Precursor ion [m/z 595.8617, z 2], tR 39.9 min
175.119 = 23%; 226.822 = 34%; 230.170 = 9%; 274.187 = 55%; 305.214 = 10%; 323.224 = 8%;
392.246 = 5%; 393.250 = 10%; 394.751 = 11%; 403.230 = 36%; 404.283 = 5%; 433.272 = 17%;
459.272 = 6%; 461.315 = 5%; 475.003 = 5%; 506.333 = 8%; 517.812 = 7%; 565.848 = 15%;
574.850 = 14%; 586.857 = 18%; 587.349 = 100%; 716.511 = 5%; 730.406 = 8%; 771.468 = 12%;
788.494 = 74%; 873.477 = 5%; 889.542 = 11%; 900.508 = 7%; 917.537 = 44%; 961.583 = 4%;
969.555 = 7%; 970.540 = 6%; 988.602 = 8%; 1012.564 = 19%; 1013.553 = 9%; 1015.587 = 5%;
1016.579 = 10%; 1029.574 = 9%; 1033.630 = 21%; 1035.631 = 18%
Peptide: [TMTpro]-RIVDEVR - 80%
Fragment matches:
175.119	y1
274.187	y2
305.214	tag ion
394.751	b4^2
403.230	y3
459.272	b5^2
461.315	b1
586.857	precursor-H2O^2
587.349	precursor-NH3^2
730.406	y6
771.468	b4-NH3
788.494	b4
889.542	a5
900.508	b5-NH3
917.537	b5

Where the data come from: The peptides come from proteins digested with trypsin. Acquired on Orbitrap Fusion Lumos.